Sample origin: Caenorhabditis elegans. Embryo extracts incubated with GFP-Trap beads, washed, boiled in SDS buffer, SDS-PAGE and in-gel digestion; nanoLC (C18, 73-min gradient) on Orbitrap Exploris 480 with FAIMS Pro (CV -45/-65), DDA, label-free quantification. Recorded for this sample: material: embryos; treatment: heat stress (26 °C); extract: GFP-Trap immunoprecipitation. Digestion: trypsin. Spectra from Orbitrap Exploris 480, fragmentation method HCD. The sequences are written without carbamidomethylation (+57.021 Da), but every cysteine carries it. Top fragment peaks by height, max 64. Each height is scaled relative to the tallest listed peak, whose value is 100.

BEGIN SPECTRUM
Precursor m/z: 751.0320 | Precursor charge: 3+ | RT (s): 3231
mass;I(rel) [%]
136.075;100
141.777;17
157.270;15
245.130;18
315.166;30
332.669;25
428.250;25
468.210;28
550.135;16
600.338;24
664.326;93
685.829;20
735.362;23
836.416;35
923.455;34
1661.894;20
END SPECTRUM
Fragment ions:
  468.210 y_4
  664.326 y_6 +PV
  332.669 y_6²⁺
  735.362 y_7 +A
  836.416 y_8 +T
  923.455 y_9 +S
  315.166 b_3 +INS
  428.250 b_4 +L
  685.829 y_13-NH3²⁺
  245.130 int PF
  136.075 Imm-Y
Rank 1: INSLLCYGPFYSTAPVSSM(ox)K - 90%
Mods: oxidation on M19
Molecular formula: C101H155N23O31S2
Backbone bonds with an ion: 7 of 19
Stretches of unproven order: I1-S3, L5-Y11, P15-V16, S17-K20